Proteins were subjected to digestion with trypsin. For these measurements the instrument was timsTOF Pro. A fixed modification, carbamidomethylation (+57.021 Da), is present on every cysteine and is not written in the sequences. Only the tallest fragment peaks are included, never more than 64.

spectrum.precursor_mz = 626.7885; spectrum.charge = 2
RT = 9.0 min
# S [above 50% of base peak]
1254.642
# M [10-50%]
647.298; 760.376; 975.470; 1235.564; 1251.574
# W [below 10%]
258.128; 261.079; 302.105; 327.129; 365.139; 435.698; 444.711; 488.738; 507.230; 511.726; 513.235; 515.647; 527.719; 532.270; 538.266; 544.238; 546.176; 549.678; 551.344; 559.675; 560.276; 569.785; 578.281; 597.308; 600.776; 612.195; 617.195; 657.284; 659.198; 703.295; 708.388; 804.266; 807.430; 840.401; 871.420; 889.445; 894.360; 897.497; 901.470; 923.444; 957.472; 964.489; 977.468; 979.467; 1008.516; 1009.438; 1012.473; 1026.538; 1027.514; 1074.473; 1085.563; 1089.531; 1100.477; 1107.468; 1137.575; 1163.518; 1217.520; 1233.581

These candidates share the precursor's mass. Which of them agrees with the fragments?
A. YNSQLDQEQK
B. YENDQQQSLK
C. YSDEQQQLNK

A. Counting the matched b and y ions gives 6 for A, 1 for B and 1 for C.

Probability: 99%
Peak identities: 532.27 y_4+, 647.30 y_5+, 760.38 y_6+, 975.47 y_8+, 1089.53 y_9+, 365.14 b_3+, 871.42 y_7-NH3+, 957.47 y_8-H2O+, 703.30 b_6-H2O+